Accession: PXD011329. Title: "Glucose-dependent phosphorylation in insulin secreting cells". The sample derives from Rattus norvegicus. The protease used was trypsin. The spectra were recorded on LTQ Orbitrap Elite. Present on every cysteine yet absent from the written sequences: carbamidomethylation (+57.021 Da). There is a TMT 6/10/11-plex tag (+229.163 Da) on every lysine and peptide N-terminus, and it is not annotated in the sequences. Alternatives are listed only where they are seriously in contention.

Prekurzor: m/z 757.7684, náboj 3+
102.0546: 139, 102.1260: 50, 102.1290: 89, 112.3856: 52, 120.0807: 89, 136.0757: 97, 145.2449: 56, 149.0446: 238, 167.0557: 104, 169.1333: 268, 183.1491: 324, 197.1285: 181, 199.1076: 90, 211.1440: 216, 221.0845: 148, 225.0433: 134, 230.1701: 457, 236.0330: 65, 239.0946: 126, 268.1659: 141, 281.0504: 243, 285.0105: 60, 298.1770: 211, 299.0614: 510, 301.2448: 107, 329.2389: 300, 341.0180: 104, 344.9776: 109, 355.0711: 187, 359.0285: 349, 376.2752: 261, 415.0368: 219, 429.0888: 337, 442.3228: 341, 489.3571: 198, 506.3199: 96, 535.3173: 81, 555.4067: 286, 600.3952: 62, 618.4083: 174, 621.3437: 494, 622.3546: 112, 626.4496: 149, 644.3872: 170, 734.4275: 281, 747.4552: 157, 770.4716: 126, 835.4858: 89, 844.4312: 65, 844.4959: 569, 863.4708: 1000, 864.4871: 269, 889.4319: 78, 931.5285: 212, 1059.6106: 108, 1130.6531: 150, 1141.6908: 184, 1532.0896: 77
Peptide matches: {"YIDLEPVAPLSPEELK": "confident"}
Theoretical neutral mass: 2270.2815 Da; Mass error: +0.8 ppm; Share of listed intensity explained: 36%; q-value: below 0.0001; Neutral mass: 2270.283 Da; Stretches of unproven order: Y1-I2, P6-L10, P12-E14
Peak annotations:
- 102.0546: immonium E
- 136.0757: immonium Y
- 230.1701: intact tag
- 268.1659: internal-PVA
- 298.1770: internal-PLS
- 376.2752: y1
- 489.3571: y2
- 506.3199: b2
- 600.3952: y3-H2O
- 621.3437: b3
- 734.4275: b4
- 844.4959: y5
- 863.4708: b5
- 931.5285: y6